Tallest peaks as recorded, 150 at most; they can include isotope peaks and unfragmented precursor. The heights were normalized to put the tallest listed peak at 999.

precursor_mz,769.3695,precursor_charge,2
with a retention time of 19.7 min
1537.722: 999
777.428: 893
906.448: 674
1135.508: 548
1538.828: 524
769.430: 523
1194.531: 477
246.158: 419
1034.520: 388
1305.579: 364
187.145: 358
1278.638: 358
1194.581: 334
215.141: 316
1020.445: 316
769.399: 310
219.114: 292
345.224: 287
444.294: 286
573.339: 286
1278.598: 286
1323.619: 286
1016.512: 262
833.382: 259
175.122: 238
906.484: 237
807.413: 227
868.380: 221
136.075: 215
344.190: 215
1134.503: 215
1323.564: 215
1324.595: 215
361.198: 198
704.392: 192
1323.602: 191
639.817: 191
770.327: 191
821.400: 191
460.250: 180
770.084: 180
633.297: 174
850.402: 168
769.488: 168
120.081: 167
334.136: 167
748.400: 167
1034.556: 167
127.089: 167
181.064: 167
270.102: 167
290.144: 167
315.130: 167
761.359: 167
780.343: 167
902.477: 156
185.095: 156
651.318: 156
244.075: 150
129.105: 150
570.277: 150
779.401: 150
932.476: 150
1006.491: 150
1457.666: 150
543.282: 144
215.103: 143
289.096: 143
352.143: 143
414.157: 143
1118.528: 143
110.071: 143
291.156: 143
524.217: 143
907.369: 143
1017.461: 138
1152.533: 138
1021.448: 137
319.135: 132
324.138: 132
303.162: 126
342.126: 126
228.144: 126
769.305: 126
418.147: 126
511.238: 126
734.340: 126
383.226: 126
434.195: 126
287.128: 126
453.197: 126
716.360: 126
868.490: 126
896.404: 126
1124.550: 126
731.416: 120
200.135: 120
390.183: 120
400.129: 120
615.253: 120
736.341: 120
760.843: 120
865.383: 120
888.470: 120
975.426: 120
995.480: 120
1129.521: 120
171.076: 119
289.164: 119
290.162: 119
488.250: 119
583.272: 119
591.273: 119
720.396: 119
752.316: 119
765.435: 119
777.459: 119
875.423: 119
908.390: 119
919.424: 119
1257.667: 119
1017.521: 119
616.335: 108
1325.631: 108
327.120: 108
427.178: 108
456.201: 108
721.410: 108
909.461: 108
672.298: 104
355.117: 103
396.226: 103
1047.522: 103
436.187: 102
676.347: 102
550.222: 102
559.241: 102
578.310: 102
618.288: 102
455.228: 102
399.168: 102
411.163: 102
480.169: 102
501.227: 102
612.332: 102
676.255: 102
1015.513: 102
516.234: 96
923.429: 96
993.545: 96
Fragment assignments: 175.122 is y1 +R | 246.158 is y2 +A | 345.224 is y3 +V | 444.294 is y4 +V | 573.339 is y5 +E | 720.396 is y6 +F | 777.428 is y7 +G | 906.484 is y8 +E | 1034.520 is y9 +Q | 1194.581 is y10 +C(cam) | 1323.602 is y11 +E | 215.141 is b2 +TL | 344.190 is b3 +E | 888.470 is y8-H2O | 1016.512 is y9-H2O | 1305.579 is y11-H2O | 615.253 is b5-NH3 | 187.145 is a2 | 760.843 is prec-NH3 2+ | 315.130 is int. QEG | 120.081 is imm F | 1017.521 is y9-H2O iso1 | 1324.595 is y11 iso1
Suggested sequence: TLEC(cam)QEGFEVVAR
Est. probability: 0.99
Mods: carbamidomethylation on C4
Calculated mass: 1536.7242 Da
Mass error: +0.1 ppm
Matched intensity: 23%
Bond coverage: 11 of 12
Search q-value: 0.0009
Observed mass: 1536.724 Da
Order not fixed by the main ion series: T1-L2

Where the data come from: The sample material stems from Taenia hydatigena. Proteolysis: trypsin. Source instrument: TripleTOF 5600.